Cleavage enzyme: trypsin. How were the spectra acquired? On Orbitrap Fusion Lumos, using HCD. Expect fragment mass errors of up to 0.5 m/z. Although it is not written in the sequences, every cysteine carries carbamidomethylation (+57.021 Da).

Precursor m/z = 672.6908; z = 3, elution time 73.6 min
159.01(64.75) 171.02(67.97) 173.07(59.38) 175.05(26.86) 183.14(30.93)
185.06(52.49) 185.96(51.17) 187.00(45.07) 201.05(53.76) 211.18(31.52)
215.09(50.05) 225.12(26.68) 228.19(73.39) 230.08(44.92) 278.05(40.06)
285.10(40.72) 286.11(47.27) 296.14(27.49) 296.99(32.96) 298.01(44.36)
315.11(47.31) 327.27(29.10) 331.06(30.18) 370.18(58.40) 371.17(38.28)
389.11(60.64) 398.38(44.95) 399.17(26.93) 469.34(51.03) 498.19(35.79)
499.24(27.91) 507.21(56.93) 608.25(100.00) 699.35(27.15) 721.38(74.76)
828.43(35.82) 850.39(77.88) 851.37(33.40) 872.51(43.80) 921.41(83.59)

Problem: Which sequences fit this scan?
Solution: GLGGLVWQGQVAELTTQMK 99%

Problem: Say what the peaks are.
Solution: 159.01 = W immonium | 171.02 = b2 | 228.19 = b3 | 278.05 = y2 | 285.10 = b4 | 507.21 = y4 | 608.25 = y5 | 721.38 = y6 | 850.39 = y7 | 851.37 = y7 13C | 921.41 = y8

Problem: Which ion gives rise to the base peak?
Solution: Ion: y5. m/z: 608.25. Corresponds to the last 5 residues (TTQMK), charge 1+.